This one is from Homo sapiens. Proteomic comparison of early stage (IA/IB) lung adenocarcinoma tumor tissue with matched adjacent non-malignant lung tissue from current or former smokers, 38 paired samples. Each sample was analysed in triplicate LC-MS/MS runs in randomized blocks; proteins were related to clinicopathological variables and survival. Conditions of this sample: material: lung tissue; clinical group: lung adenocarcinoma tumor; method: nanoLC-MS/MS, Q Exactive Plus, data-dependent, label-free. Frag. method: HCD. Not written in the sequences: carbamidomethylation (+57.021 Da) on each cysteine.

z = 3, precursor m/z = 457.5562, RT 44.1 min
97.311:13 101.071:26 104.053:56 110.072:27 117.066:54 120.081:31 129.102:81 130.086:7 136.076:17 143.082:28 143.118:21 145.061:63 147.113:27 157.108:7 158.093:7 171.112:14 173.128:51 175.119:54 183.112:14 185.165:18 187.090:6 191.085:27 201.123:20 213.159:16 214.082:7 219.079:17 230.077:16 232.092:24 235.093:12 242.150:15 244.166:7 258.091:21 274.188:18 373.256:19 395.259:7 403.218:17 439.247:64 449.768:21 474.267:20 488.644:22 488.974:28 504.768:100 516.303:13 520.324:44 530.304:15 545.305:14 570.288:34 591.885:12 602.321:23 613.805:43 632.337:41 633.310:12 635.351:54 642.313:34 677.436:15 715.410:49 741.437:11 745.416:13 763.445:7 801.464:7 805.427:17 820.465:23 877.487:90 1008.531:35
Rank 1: SGSMMGGKDFVVR (99%)
Mods: none; Calculated monoisotopic mass: 1369.6482 Da; Share of listed intensity explained: 54%
What each peak is:
y9²⁺: 504.768
y8: 877.487
y8²⁺: 439.247
b2: 145.061
immonium M: 104.053
a2: 117.066
y5: 635.351
y1: 175.119
y4: 520.324
y11²⁺: 613.805
y9: 1008.531
y10²⁺: 570.288
y12²⁺: 642.313
immonium F: 120.081
SM-CO internal: 191.085
b3: 232.092
y7: 820.465
y3: 373.256
y2: 274.188
SM internal: 219.079
y12-H2O²⁺: 633.310
y1-NH3: 158.093
b3-H2O: 214.082
y1-H2O: 157.108
y6: 763.445